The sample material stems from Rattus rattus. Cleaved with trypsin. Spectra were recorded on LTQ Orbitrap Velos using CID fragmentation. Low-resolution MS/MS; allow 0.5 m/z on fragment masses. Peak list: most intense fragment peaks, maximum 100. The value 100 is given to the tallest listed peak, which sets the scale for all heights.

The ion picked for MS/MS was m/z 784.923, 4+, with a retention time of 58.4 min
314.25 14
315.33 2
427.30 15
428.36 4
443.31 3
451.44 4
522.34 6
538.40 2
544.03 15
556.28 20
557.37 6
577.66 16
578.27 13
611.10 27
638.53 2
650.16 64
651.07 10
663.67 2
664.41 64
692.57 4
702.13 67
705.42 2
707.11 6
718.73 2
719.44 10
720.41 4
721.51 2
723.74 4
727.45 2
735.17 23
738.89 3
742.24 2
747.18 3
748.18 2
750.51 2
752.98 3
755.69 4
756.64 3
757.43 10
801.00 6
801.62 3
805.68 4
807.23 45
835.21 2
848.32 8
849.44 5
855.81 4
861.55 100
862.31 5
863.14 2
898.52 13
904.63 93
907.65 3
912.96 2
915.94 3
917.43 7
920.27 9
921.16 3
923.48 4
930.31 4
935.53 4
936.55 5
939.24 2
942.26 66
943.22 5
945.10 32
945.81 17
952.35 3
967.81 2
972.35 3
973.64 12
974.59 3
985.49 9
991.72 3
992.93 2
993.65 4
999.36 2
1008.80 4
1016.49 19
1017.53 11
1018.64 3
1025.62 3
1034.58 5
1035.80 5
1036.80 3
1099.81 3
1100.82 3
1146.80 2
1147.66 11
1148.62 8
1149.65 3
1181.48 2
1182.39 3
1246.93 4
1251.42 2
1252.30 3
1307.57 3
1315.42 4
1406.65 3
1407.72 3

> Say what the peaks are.
b3+ at 314.25, b4+ at 427.30, b4+ isotope at 428.36, y9++ at 544.03, b5+ at 556.28, b5+ isotope at 557.37, y13+++ at 611.10, y5+ at 638.53, y11++ at 650.16, y14+++ at 664.41, y15+++ at 702.13, b6+ at 719.44, b6+ isotope at 720.41, y16+++ at 735.17, y6+ at 801.62, y18+++ at 807.23, b7+ at 848.32, b7+ isotope at 849.44, y19+++ at 861.55, y20-H2O+++ or y20-NH3+++ at 898.52, y20+++ at 904.63, b8-H2O+ at 917.43, b13++ at 920.27, b8+ at 935.53, y21+++ at 942.26, b9-H2O+ at 1016.49, b9-H2O+ isotope at 1017.53, b9+ at 1034.58, b10+ at 1147.66, b10+ isotope at 1148.62, b12+ at 1406.65, b12+ isotope at 1407.72

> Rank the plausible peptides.
(ac)-AAELEYESVLC(cam)VK(itraq8)PDVSVYRIPPR
How sure: 0.99
Could also be: none